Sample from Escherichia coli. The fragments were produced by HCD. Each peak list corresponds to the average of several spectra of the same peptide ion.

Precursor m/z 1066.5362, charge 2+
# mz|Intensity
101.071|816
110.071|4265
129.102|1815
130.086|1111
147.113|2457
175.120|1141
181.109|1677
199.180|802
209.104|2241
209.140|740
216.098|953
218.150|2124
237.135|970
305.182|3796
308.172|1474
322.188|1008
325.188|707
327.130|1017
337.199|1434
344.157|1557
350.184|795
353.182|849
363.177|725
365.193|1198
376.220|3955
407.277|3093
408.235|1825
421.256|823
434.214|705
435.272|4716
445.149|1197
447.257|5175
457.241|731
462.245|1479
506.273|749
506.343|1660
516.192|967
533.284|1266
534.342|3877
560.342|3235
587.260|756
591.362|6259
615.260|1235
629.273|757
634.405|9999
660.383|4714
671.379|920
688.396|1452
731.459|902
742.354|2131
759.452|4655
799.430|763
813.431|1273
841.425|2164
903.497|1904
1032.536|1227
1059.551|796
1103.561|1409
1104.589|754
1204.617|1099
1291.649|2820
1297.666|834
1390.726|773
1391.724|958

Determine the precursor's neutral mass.
2131.058 Da, which is the difference m/z − 1.00728 multiplied by 2.

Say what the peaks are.
101.071  immonium Q
110.071  immonium H
129.102  y1-H2O+
130.086  y1-NH3+
147.113  y1+
181.109  int. AH-CO
199.180  a2+
209.104  int. AH
209.140  int. HV-CO
216.098  int. SQ
218.150  y2+
237.135  int. HV
305.182  y3+
308.172  int. AHV
322.188  int. IAH
344.157  int. SQQ
365.193  int. AHVG
376.220  y4+
407.277  a4+
421.256  int. IAHV
435.272  b4+
445.149  int. HVGC[Trioxidation]
447.257  y5+
457.241  int. SQQL
506.343  a5+
534.342  b5+
560.342  y6+
591.362  b6+
671.379  y7-NH3+
688.396  y7+
742.354  b7+
799.430  y8-NH3+
813.431  a8+
841.425  b8+
903.497  y9+
1032.536  y10+
1103.561  y11+
1204.617  y12+
1291.649  y13+
1390.726  y14+
1391.724  y14+ 13C

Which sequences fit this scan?
LIAHVGC[Trioxidation]VSTAESQQLAASAK, near certain

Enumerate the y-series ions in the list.
y1, y2, y3, y4, y5, y6, y7, y9, y10, y11, y12, y13 and y14.

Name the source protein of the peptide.
N-acetylneuraminate lyase (nanA, P0A6L4), residues 76 to 96.

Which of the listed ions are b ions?
b4, b5, b6, b7 and b8.